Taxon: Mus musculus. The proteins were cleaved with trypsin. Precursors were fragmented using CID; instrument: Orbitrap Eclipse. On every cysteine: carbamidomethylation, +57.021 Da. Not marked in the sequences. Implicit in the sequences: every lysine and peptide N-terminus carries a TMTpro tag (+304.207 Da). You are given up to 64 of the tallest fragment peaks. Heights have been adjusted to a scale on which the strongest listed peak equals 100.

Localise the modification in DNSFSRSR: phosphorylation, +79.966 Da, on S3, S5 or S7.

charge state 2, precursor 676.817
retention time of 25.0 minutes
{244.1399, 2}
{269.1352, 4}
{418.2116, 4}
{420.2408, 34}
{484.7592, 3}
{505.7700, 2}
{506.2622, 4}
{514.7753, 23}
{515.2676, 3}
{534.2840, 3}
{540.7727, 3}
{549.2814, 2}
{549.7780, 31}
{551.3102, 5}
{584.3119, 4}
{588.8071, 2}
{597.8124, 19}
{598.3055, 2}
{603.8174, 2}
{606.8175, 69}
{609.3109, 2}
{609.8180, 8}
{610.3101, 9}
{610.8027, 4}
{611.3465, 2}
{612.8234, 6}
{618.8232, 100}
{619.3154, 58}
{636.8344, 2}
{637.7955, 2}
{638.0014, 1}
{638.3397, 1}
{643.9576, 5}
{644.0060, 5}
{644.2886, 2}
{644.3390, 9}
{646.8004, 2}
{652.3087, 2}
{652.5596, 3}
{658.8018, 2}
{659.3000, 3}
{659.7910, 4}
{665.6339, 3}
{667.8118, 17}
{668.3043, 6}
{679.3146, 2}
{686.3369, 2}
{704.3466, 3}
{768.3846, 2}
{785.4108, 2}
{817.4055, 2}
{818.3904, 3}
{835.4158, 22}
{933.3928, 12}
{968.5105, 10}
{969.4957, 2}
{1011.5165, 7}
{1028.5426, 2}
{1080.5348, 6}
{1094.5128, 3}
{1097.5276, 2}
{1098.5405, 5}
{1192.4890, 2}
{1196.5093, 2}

A fit to b6^2+ at 506.2622 and b6 at 1011.5165 is obtained with S7 and not with S5. Looking at b6^2+ at 506.2622, b4 at 768.3846 and b6 at 1011.5165, the match is with S7, not with S3. Localized to S7: DNSFSRS(ph)R.

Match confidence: 0.99
Interpreted peaks: 244.1399 is y2-H3PO4, 418.2116 is y7-H3PO4^2+, 420.2408 is b1, 506.2622 is b6^2+, 534.2840 is b2, 540.7727 is b7-H3PO4^2+, 667.8118 is parent-H2O^2+, 668.3043 is parent-NH3^2+, 768.3846 is b4, 835.4158 is y7-H3PO4, 933.3928 is y7, 1011.5165 is b6, 1080.5348 is b7-H3PO4